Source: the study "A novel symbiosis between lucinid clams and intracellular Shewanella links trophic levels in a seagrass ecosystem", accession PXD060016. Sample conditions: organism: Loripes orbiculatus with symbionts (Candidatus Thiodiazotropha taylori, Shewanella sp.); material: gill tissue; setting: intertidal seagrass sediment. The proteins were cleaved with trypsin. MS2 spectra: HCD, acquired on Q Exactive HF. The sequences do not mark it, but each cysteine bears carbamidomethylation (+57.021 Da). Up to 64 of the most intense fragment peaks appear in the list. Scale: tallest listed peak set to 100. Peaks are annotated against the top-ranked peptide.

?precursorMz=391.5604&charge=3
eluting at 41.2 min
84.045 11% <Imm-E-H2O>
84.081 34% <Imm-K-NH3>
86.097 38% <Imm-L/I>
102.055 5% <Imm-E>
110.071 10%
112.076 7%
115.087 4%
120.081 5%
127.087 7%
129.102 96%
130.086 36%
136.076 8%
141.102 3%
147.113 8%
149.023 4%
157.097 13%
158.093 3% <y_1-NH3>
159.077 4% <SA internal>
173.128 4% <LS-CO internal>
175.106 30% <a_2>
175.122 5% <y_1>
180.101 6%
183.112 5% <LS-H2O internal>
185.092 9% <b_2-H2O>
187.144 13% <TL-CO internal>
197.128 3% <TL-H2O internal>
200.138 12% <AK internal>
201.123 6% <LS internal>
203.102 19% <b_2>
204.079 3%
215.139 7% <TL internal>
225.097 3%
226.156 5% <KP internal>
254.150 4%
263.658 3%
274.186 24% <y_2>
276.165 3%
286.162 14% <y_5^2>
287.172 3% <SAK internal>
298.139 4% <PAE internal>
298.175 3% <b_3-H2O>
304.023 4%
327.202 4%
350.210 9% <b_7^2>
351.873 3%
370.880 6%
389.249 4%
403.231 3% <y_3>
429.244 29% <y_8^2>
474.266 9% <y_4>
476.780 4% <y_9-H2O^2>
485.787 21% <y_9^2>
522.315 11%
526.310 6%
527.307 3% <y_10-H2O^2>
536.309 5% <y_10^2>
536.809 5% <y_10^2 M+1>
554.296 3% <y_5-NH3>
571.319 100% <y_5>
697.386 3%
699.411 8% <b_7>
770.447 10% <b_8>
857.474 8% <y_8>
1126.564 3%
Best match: TTLSAKPAEVR
Confidence in the match: confident, 99%
PTMs: none
Molecular formula: C50H89N15O17
Calculated mass: 1171.6561 Da
Precursor mass error: +2.8 ppm
Bond coverage: 8 of 10
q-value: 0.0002
From protein: Large ribosomal subunit protein uL13 (rplM, A0A944M658)
Position in protein: 2-12
Residues the ladder does not order: S4-K6